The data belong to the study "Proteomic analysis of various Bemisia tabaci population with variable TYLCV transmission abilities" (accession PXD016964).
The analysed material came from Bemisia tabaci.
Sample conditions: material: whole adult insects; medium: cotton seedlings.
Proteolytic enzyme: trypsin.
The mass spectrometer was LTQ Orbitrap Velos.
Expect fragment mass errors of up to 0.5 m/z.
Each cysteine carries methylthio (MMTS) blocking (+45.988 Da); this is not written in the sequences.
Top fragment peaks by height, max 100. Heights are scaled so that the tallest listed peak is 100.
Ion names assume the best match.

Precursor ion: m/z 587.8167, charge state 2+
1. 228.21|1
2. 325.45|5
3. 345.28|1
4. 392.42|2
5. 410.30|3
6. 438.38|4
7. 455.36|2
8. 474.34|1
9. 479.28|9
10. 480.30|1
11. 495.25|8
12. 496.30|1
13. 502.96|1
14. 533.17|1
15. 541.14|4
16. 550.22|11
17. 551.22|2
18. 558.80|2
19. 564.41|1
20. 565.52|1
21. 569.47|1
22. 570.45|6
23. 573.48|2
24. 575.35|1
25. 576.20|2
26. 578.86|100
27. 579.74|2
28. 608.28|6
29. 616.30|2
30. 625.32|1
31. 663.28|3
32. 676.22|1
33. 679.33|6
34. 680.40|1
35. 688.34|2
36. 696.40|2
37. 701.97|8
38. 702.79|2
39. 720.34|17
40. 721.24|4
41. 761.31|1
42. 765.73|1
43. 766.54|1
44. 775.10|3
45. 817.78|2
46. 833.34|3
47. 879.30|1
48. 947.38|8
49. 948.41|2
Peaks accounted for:
  578.86 prec-H2O 2+
  720.34 y7
  550.22 y5
  479.28 y4
  947.38 y9
  495.25 b5-NH3
  608.28 b6-NH3
  679.33 b7-NH3
  721.24 y7 isotope
  663.28 y6
  833.34 y8
  551.22 y5 isotope
  948.41 y9 isotope
  496.30 b5-NH3 isotope
  480.30 y4 isotope
  680.40 b7-NH3 isotope
Putative IDs:
#1 QVNLGLASMNK, 0.99
Molecular formula: C49H87N15O16S
Calculated mass: 1173.6176 Da
Error: +1.1 ppm
Backbone bonds with an ion: 6 of 10
From protein: Gelsolin-like domain-containing protein (BEMITA_LOCUS9293, A0A9P0F3M5)
Position in protein: 189-199
Species: Bemisia tabaci
Observed mass: 1173.619 Da